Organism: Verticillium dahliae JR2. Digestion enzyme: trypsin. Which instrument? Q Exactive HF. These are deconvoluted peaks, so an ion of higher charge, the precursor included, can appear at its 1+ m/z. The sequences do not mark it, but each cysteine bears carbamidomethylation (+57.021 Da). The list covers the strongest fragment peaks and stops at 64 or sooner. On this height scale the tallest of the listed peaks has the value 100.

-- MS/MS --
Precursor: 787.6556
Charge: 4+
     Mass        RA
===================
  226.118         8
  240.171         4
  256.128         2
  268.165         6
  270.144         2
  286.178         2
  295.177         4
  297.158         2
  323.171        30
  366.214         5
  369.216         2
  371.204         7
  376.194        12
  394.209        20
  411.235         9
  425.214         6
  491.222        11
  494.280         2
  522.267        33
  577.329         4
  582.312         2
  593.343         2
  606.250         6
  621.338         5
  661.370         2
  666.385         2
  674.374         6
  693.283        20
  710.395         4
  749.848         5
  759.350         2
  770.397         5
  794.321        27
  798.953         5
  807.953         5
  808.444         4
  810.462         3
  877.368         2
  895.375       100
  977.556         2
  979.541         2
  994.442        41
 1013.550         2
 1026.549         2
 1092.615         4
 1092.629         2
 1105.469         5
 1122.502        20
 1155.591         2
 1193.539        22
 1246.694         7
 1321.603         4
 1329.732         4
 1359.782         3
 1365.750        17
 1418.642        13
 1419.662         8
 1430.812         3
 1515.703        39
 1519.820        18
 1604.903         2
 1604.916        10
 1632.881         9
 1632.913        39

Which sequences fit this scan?
VDRPNKPTALATTPGLPPQAQVTTSDDNSR
Assignment confidence: very strong, 99%

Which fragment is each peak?
b4-NH3++ 226.118; internal TPG 256.128; internal PGL 268.165; internal PTA 270.144; internal TAL 286.178; internal PQA 297.158; internal PPQ 323.171; internal TPGL 369.216; b3+ 371.204; y3+ 376.194; internal PPQA 394.209; internal PQAQ 425.214; y4+ 491.222; internal PPQAQ 522.267; b17+++ 577.329; y5+ 606.250; internal PPQAQV 621.338; b13-H2O++ 674.374; y6+ 693.283; b6+ 710.395; y14-NH3++ 749.848; y7+ 794.321; b16-H2O++ 807.953; b16-NH3++ 808.444; y8-H2O+ 877.368; y8+ 895.375; b9+ 979.541; y9+ 994.442; b20++ 1013.550; b10+ 1092.615; y10-NH3+ 1105.469; y10+ 1122.502; y11+ 1193.539; b12-H2O+ 1246.694; y12+ 1321.603; b13+ 1365.750; y13+ 1418.642; y14+ 1515.703; b15+ 1519.820; a16+ 1604.916; b16+ 1632.913

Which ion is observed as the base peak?
m/z 895.375 is identified as y8+, representing the last 8 residues (TTSDDNSR), charge 1+.